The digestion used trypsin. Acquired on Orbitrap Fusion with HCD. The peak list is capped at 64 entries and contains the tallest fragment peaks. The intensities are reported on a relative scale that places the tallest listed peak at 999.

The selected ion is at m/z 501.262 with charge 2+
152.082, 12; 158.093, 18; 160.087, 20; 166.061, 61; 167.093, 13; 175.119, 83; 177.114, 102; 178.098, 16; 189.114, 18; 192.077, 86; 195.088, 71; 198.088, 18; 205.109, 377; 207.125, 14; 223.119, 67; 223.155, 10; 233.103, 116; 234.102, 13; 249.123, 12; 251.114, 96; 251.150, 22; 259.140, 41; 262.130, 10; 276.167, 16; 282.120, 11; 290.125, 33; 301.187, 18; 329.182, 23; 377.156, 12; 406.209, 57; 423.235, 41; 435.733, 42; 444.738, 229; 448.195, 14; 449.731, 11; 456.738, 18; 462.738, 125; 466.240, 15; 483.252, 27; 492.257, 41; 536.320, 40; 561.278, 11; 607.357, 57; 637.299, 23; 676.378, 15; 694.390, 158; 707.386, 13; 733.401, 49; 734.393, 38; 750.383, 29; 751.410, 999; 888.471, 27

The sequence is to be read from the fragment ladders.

The precursor is at m/z 501.262, its charge is 2+, and its neutral mass is 1000.509 Da.

Start at 19.018 (water plus a proton) and follow the y series from the C-terminus:
y1 175.119: +156.101 = R
y2 276.167: +101.048 = T
y3 423.235: +147.068 = F
y4 536.320: +113.085 = L/I
y5 607.357: +71.037 = A
y6 694.390: +87.033 = S
y7 751.410: +57.020 = G
y8 888.471: +137.061 = H
MH+ - last y ion: 113.05 = A with the terminal +42.01

Calculated mass 1000.509 Da; matched peptide [+42.0106]-AHGSAIFTR. Caveat: nothing in these steps tells L from I.

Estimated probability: 0.90
Identified fragments:
175.119,y1
276.167,y2
423.235,y3
536.320,y4
607.357,y5
694.390,y6
751.410,y7
888.471,y8
444.738,y8(2+)
251.114,b2
198.088,b4(2+)
158.093,y1-NH3
259.140,y2-NH3
406.209,y3-NH3
676.378,y6-H2O
733.401,y7-H2O
435.733,y8-H2O(2+)
233.103,b2-H2O
290.125,b3-H2O
377.156,b4-H2O
448.195,b5-H2O
561.278,b6-H2O
223.119,a2
492.257,precursor-H2O(2+)
167.093,int(HG-CO)
195.088,int(HG)
249.123,int(FT)
282.120,int(HGS)
329.182,int(GSAI)